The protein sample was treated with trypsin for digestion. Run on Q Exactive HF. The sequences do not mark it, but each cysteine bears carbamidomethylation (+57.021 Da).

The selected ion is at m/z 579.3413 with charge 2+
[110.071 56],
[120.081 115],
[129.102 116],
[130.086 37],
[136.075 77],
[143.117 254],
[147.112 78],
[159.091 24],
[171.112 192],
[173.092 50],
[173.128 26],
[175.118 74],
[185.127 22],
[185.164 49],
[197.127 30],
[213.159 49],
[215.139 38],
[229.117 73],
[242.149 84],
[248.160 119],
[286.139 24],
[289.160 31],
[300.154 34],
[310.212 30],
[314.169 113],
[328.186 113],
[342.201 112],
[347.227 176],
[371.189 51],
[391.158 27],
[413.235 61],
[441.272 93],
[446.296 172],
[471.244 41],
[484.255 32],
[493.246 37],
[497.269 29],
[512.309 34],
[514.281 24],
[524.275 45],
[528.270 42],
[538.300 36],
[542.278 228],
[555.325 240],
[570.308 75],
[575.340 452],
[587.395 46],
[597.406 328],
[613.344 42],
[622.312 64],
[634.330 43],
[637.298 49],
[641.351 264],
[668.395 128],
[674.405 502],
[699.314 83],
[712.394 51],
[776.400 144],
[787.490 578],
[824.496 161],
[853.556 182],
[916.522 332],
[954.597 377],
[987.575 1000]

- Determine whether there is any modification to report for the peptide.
  No, nothing to report.

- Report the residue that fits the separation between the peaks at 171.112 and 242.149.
  Spacing 71.037 -> alanine (A), residue mass 71.037.

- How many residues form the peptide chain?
  Length: 11 residues.

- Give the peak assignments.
  - 147.112: y1 +K
- 248.160: y2 +T
- 347.227: y3 +V
- 446.296: y4 +V
- 575.340: y5 +E
- 674.405: y6 +V
- 787.490: y7 +L
- 987.575: y9 +AE
- 171.112: b2 +AV
- 242.149: b3 +A
- 371.189: b4 +E
- 129.102: y1-H2O
- 130.086: y1-NH3
- 143.117: a2
- 185.164: LV-CO internal
- 213.159: LV internal
- 229.117: VE internal
- 300.154: VAE internal
- 314.169: AEL internal
- 328.186: VEV internal
- 342.201: ELV internal
- 413.235: VAEL internal
- 441.272: LVEV internal
- 471.244: ELVE internal

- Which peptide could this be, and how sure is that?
  AVAELVEVVTK
Certainty: 99%
Alternative assignments: none in contention

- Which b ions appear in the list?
  b2, b3 and b4.